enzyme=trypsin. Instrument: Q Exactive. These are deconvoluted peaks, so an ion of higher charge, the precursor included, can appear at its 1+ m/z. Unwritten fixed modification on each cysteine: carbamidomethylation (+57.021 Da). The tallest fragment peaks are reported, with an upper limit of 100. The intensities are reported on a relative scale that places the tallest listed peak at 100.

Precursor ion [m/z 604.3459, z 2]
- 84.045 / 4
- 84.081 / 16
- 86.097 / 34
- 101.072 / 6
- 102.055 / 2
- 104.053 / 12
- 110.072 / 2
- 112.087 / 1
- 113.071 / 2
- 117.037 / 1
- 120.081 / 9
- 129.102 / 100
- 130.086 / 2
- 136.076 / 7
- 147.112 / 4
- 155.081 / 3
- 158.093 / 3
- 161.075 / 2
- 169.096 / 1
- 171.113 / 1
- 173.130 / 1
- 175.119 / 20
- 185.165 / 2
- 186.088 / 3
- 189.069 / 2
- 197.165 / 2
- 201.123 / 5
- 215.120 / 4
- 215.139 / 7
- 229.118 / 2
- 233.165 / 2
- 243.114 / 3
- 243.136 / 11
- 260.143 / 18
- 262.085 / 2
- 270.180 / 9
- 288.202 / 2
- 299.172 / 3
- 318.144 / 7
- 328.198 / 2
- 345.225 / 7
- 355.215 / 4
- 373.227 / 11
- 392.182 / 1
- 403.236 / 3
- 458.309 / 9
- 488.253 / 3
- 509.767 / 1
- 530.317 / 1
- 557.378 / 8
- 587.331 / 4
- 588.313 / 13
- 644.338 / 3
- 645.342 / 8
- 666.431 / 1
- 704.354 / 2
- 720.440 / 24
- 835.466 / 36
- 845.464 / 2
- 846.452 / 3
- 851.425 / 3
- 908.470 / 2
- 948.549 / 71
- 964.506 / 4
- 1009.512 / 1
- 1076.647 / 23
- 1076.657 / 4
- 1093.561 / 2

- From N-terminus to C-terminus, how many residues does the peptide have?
  10 amino acid residues.

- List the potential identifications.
  MKLDYVLGLR, probability 0.99

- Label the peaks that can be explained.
  175.119 [y1 +R], 288.202 [y2 +L], 345.225 [y3 +G], 458.309 [y4 +L], 557.378 [y5 +V], 720.440 [y6 +Y], 835.466 [y7 +D], 948.549 [y8 +L], 1076.647 [y9 +K], 260.143 [b2 +MK], 373.227 [b3 +L], 488.253 [b4 +D], 158.093 [y1-NH3], 328.198 [y3-NH3], 530.317 [y9-NH3++], 243.114 [b2-NH3], 355.215 [b3-H2O], 845.464 [b7-H2O], 171.113 [internal LG], 201.123 [internal LD-CO], 229.118 [internal LD], 270.180 [internal VLG], 392.182 [internal LDY], 84.081 [immonium K-NH3], 86.097 [immonium L/I], 104.053 [immonium M], 112.087 [immonium R-NH3], 136.076 [immonium Y]